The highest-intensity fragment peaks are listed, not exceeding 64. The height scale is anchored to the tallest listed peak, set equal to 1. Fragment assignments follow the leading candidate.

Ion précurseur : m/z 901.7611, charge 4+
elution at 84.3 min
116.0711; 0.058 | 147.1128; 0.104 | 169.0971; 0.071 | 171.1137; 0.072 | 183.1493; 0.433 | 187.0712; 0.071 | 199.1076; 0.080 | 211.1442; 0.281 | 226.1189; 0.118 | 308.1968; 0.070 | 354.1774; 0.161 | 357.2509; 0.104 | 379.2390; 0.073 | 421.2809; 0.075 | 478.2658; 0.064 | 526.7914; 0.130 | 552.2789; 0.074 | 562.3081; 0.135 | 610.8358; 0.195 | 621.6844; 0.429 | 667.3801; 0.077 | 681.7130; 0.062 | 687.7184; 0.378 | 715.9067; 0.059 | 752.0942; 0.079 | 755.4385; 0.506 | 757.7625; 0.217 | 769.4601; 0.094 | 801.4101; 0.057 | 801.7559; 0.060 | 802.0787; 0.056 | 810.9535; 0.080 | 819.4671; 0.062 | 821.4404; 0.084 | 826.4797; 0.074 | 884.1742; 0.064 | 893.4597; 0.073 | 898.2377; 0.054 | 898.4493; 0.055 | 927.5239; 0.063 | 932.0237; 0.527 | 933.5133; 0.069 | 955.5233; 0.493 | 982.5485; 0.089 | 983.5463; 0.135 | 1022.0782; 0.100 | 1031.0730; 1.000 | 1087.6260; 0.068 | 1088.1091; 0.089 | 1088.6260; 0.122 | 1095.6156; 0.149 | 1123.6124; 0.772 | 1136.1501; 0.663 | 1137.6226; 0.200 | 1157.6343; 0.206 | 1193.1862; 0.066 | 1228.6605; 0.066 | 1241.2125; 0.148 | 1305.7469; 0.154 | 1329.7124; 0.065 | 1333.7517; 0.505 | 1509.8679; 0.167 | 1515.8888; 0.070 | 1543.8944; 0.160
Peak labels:
147.1128 y1 +K
357.2509 y3 +PL
1088.6260 y11
1509.8679 y16
755.4385 y16(2+)
819.4671 y17(2+) +Q
932.0237 y19(2+) +PQ
621.6844 y19(3+)
982.5485 y20(2+) +T
1031.0730 y21(2+) +P
687.7184 y21(3+)
1087.6260 y22(2+) +L
1136.1501 y23(2+) +P
757.7625 y23(3+)
1241.2125 y25(2+) +PL
769.4601 b7
826.4797 b8 +G
955.5233 b9 +E
478.2658 b9(2+)
526.7914 b10(2+) +P
1123.6124 b11 +A
562.3081 b11(2+)
610.8358 b12(2+) +P
1333.7517 b13 +L
667.3801 b13(2+)
715.9067 b14(2+) +P
1543.8944 b15 +L
810.9535 y17-17(2+)
1022.0782 y21-18(2+)
927.5239 a9
1095.6156 a11
1515.8888 a15
169.0971 PA internal
171.1137 LG internal
183.1493 PL-28 internal
187.0712 EG internal
199.1076 PT internal
211.1442 PL internal
226.1189 PQ internal
308.1968 PLP internal
354.1774 PQQ internal
421.2809 PLPL internal
552.2789 PTPQQ internal
Peptide: RLLEGSLGEPAPLPLPTPQQPPAGVPHRAAGAAPLK [0.90]
Modified residues: none
Chemical formula: C163H267N47O45
Monoisotopic mass: 3603.0049 Da
Cleavages seen: 16 of 35
Source protein: Protein bassoon (Bsn, O88737)
Position in protein: 518-553
Taxon: Mus musculus
Stretches of unproven order: R1-L7, P18-Q19, P21-V25, P26-A33, P34-L35

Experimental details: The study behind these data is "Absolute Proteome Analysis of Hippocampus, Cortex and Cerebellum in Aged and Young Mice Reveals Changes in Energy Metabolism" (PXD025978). Origin (species): Mus musculus. Digestion was done with trypsin. Fragmentation was carried out by HCD, with Q Exactive HF as the instrument.